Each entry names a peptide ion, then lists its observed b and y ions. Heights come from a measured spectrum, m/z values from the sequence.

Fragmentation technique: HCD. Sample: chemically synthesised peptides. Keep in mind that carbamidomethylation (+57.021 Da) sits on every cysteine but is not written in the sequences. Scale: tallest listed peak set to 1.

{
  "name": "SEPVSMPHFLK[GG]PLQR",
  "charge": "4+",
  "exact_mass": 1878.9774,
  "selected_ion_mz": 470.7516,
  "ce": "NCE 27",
  "mass_to_charge": [175.119,217.082,257.161,303.178,339.206,378.230,416.262,434.772,508.306,513.314,522.957,555.308,625.362,690.882,734.398,755.452,783.932,868.536,1015.605,1152.664,1249.716],
  "i": [0.05,0.44,0.10,0.12,0.01,0.03,0.05,0.02,0.06,0.54,0.01,1.00,0.54,0.06,0.81,0.10,0.28,0.10,0.09,0.02,0.01],
  "ion": ["y1","b2","y4²⁺","y2","y7³⁺","y5²⁺","y3","y6²⁺","y7²⁺","y4","y12³⁺","y13³⁺","y9²⁺","y10²⁺","y11²⁺","y5","y12²⁺","y6","y7","y8","y9"]
}

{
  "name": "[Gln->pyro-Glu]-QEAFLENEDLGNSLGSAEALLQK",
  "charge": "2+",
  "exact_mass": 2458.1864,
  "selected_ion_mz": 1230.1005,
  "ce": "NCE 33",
  "mass_to_charge": [147.113,275.171,312.119,388.255,459.187,501.340,572.271,572.377,701.314,701.419,772.456,815.357,859.488,916.510,944.400,1029.594,1059.427,1116.626,1172.511,1230.669,1287.690,1400.774,1430.607,1515.801,1644.844,1758.887,1887.929],
  "i": [0.11,0.22,0.23,0.41,1.00,0.24,0.40,0.27,0.12,0.13,0.11,0.03,0.10,0.40,0.19,0.10,0.03,0.14,0.02,0.28,0.29,0.10,0.02,0.09,0.04,0.06,0.02],
  "ion": ["y1","y2","b3","y3","b4","y4","b5","y5","b6","y6","y7","b7","y8","y9","b8","y10","b9","y11","b10","y12","y13","y14","b13","y15","y16","y17","y18"]
}

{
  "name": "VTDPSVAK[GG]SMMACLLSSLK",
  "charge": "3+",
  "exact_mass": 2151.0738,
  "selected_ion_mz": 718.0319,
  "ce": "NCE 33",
  "mass_to_charge": [147.113,201.123,260.197,316.150,347.229,434.261,547.345,599.304,660.429,670.341,777.396,820.460,870.446,891.497,918.973,976.486,1022.537,1153.578,1240.610,1482.748,1553.785],
  "i": [0.30,0.77,0.18,0.18,0.18,0.53,0.39,0.13,0.30,0.16,0.22,0.95,0.13,0.98,1.00,0.16,0.73,0.28,0.97,0.20,0.24],
  "ion": ["y1","b2","y2","b3","y3","y4","y5","b6","y6","b7","y13²⁺","y7","y15²⁺","y8","y16²⁺","y17²⁺","y9","y10","y11","y12","y13"]
}

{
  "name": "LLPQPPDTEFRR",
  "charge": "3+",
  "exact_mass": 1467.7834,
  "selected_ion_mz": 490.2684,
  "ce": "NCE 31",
  "mass_to_charge": [175.119,227.175,239.648,354.693,412.206,460.733,478.288,509.259,573.289,621.815,708.379,920.458,1017.511],
  "i": [0.04,0.05,0.03,0.09,0.03,0.09,0.01,1.00,0.03,0.36,0.03,0.02,0.04],
  "ion": ["y1","b2","y3²⁺","y5²⁺","y6²⁺","y7²⁺","y3","y8²⁺","y9²⁺","y10²⁺","y5","y7","y8"]
}

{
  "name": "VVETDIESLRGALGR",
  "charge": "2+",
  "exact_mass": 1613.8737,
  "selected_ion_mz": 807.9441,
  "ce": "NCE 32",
  "mass_to_charge": [175.119,199.144,232.140,328.187,345.224,415.254,429.234,473.283,479.775,536.317,544.261,593.831,644.354,657.345,708.876,758.410,829.500,958.543,1142.605,1186.654,1270.664,1383.748,1440.769],
  "i": [0.15,0.17,0.04,0.07,0.04,0.19,0.04,0.12,0.03,1.00,0.07,0.04,0.33,0.01,0.12,0.07,0.04,0.03,0.04,0.01,0.11,0.02,0.05],
  "ion": ["y1","b2","y2","b3","y3","y8²⁺","b4","y5","y9²⁺","y10²⁺","b5","y11²⁺","y12²⁺","b6","y13²⁺","y14²⁺","y8","y9","b10","y11","b12","b13","b14"]
}

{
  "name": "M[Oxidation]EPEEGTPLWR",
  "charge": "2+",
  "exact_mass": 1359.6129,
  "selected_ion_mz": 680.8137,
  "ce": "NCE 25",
  "mass_to_charge": [175.119,277.085,361.198,374.138,503.181,542.775,571.335,632.223,729.404,790.292,858.447,987.489,1084.542,1213.585],
  "i": [0.03,0.33,0.03,0.02,0.03,1.00,0.19,0.05,0.17,0.04,0.15,0.06,0.87,0.02],
  "ion": ["y1","b2","y2","b3","b4","y9²⁺","y4","b5","y6","b7","y7","y8","y9","y10"]
}

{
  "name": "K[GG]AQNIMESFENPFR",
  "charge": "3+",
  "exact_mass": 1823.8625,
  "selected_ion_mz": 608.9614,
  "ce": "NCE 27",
  "mass_to_charge": [175.119,210.124,267.145,278.646,314.182,322.187,335.188,400.708,405.201,419.240,442.241,448.717,465.229,508.745,533.283,556.284,578.758,662.326,669.368,800.408,809.394,896.426,929.451,1016.483,1025.469,1156.509,1163.551],
  "i": [0.12,0.04,0.01,0.01,0.04,0.02,0.08,0.06,0.07,0.38,0.07,0.04,0.05,0.07,0.50,0.44,0.02,0.76,1.00,0.27,0.39,0.72,0.15,0.12,0.70,0.20,0.03],
  "ion": ["y1","y3²⁺","y4²⁺","b4²⁺","b2","y2","b5²⁺","b6²⁺","y6²⁺","y3","b3","y7²⁺","b7²⁺","b8²⁺","y4","b4","y9²⁺","y5","b5","b6","y6","y7","b7","b8","y8","y9","b9"]
}

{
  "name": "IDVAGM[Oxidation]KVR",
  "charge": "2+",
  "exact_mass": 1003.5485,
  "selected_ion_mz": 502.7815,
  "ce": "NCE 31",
  "mass_to_charge": [175.119,229.118,274.187,303.673,328.187,339.192,388.726,399.224,402.282,446.239,549.318,606.339,677.376,776.445,891.472],
  "i": [0.23,0.73,0.07,0.13,0.33,0.38,0.90,0.03,0.09,0.69,0.04,0.66,1.00,0.46,0.47],
  "ion": ["y1","b2","y2","y5²⁺","b3","y6²⁺","y7²⁺","b4","y3","y8²⁺","y4","y5","y6","y7","y8"]
}